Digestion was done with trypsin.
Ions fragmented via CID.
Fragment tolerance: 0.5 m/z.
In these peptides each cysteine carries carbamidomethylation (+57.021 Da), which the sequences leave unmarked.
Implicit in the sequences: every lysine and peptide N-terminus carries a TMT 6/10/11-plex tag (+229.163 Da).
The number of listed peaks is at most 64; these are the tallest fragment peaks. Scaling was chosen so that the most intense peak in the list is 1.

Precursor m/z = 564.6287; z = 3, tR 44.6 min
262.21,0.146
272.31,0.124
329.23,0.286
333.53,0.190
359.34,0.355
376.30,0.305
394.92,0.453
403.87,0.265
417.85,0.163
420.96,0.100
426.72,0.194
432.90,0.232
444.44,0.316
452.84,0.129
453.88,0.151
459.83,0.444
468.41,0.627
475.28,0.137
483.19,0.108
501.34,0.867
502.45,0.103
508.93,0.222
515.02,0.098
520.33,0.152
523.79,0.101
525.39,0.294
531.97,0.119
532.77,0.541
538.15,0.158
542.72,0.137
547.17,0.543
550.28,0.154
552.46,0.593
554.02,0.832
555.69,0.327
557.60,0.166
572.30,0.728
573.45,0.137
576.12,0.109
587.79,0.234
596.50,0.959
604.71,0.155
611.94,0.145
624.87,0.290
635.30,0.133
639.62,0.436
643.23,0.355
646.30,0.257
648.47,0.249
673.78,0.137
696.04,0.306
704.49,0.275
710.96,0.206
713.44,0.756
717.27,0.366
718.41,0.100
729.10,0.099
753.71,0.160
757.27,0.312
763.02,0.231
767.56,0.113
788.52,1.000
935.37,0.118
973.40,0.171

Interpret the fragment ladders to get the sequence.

The precursor m/z of 564.6287 at charge 3+ translates to a neutral mass of 1690.864 Da.

y ladder, starting at 19.018 for water plus a proton, read from the C-terminus:
y2 272.31: +253.29 = a mass that would fit P + R
y3 329.23: +56.92 = G
y4 444.44: +115.21 = D
y5 501.34: +56.90 = G
y6 572.30: +70.96 = A
y7 643.23: +70.93 = A
y8 757.27: +114.04 = N
Step from the last y ion to MH+: 934.60 = a gap, not read here

b series, N-terminal end first, starting from the mass of a proton (1.007):
b 547.17: +546.16 = a mass that would fit M + W, after taking off the terminal +229.16
b 646.30: +99.13 = V
b 717.27: +70.97 = A
b 788.52: +71.25 = A
b 935.37: +146.85 = F

So far the sequence reads [546.16]VAAFNAAGDG[253.29], with masses in place of the unread parts.

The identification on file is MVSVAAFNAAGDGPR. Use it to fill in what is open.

The gap of 546.16 is (+229.16)-MVS, calculated 546.304.
The gap of 253.29 is PR, calculated 253.154.
Peptide mass: 1690.866 Da (calculated).

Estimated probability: 0.99
Fragment annotation: {"b6": 788.52, "b10++": 596.50, "y5": 501.34, "y6": 572.30, "b7++": 468.41, "b3": 547.17, "b5": 717.27, "y7": 643.23, "y4": 444.44, "y8": 757.27, "b8++": 525.39, "b11++": 624.87, "y3": 329.23, "b4": 646.30, "b13++": 710.96, "y9++": 452.84, "y2": 272.31, "b7": 935.37, "y5-H2O": 483.19, "y5 isotope": 502.45, "y11++": 523.79, "b5 isotope": 718.41}